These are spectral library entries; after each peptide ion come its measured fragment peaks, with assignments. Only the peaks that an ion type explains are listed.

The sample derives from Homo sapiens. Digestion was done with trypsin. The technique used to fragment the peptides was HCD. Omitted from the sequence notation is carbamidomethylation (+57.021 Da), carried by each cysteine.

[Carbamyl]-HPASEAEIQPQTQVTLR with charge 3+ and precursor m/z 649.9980
942.536 <100.0%> [y8]
845.479 <9.8%> [y7]
765.310 <47.0%> [b7]
756.903 <12.3%> [y13^2+]
717.426 <23.8%> [y6]
636.271 <14.1%> [b6]
585.248 <18.4%> [internal PASEAE]
471.772 <21.7%> [y8^2+]
186.124 <12.2%> [y3-H2O^2+]
181.072 <9.5%> [b1]
175.119 <15.3%> [y1]
110.072 <14.1%> [imm H]
102.055 <13.2%> [imm E]
101.071 <25.8%> [imm Q]
Confidence: very likely

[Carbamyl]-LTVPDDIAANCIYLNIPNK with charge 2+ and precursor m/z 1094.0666
1830.903 <13.5%> [y16]
1390.721 <14.2%> [y12]
1319.675 <12.5%> [y11]
1248.638 <11.9%> [y10]
1134.606 <6.8%> [y9]
915.952 <12.1%> [y16^2+]
861.482 <18.1%> [y7]
698.423 <13.0%> [y6]
585.339 <13.9%> [y5]
583.270 <9.1%> [internal PDDIAA]
512.234 <16.4%> [internal PDDIA]
471.293 <13.3%> [y4]
441.197 <20.1%> [internal PDDI]
413.203 <17.5%> [internal TVPD]
358.208 <91.6%> [y3]
357.213 <10.0%> [b3]
339.202 <50.3%> [b3-H2O]
328.114 <32.9%> [internal PDD]
261.156 <8.5%> [y2]
258.144 <49.3%> [b2]
240.134 <100.0%> [b2-H2O]
213.087 <8.8%> [internal PD]
212.103 <15.2%> [internal PN]
197.128 <17.1%> [internal VP]
157.097 <21.8%> [b1]
147.113 <7.6%> [y1]
136.076 <10.4%> [imm Y]
129.102 <19.9%> [a1]
Confidence: near certain

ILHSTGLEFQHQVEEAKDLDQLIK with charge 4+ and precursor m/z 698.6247
874.935 <13.2%> [b15^2+]
855.771 <27.9%> [y22^3+]
844.481 <44.3%> [y7]
833.446 <28.1%> [y14^2+]
810.420 <47.1%> [b14^2+]
810.088 <23.3%> [y21^3+]
781.075 <12.7%> [y20^3+]
764.918 <9.1%> [y13^2+]
729.456 <14.5%> [y6]
696.362 <12.1%> [b12^2+]
670.853 <17.7%> [y23^4+ 13C2]
670.607 <16.5%> [y23^4+ 13C]
670.356 <12.2%> [y23^4+]
642.583 <66.7%> [y22^4+ 13C2]
642.333 <100.0%> [y22^4+ 13C]
642.083 <58.7%> [y22^4+]
616.377 <11.6%> [y5]
522.311 <28.8%> [y9^2+]
501.343 <18.8%> [y4]
364.236 <39.8%> [b3]
260.198 <10.1%> [y2]
251.152 <10.9%> [internal LH]
225.099 <15.2%> [internal HS]
199.181 <30.9%> [a2]
147.113 <22.6%> [y1]
130.087 <11.6%> [y1-NH3]
129.103 <43.4%> [y1-H2O]
120.081 <13.1%> [imm F]
110.072 <47.9%> [imm H]
Confidence: near certain

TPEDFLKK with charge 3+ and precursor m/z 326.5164
779.432 <31.3%> [y6]
650.390 <34.0%> [y5]
535.361 <11.3%> [y4]
489.200 <11.7%> [internal PEDF]
438.743 <51.3%> [y7^2+]
390.219 <7.9%> [y6^2+]
388.294 <13.0%> [y3]
381.215 <49.7%> [y6-H2O^2+]
342.132 <53.5%> [internal PED]
317.185 <7.7%> [y5-NH3^2+]
292.833 <81.5%> [y7^3+]
275.208 <9.9%> [y2]
268.185 <28.3%> [y4^2+]
257.198 <10.7%> [y2-H2O]
199.108 <25.9%> [b2]
147.113 <29.4%> [y1]
130.087 <23.6%> [y1-NH3]
129.103 <76.3%> [y1-H2O]
120.081 <100.0%> [imm F]
Confidence: near certain

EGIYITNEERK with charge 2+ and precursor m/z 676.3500
1052.541 <58.7%> [y8]
889.476 <56.4%> [y7]
776.394 <100.0%> [y6]
759.366 <5.7%> [y6-NH3]
758.381 <5.2%> [y6-H2O]
667.841 <10.5%> [precursor-NH3^2+]
667.344 <6.1%> [precursor-H2O^2+]
658.316 <4.2%> [y5-NH3]
526.774 <25.6%> [y8^2+]
463.222 <4.9%> [b4]
445.206 <8.1%> [b4-H2O]
435.228 <5.2%> [a4]
432.258 <14.2%> [y3]
303.215 <17.0%> [y2]
300.156 <26.4%> [b3]
282.147 <5.5%> [b3-H2O]
277.155 <6.0%> [internal IY]
272.162 <3.1%> [a3]
249.161 <28.0%> [internal IY-CO]
187.072 <25.9%> [b2]
169.062 <15.3%> [b2-H2O]
136.076 <56.5%> [imm Y]
129.103 <6.0%> [y1-H2O]
Confidence: near certain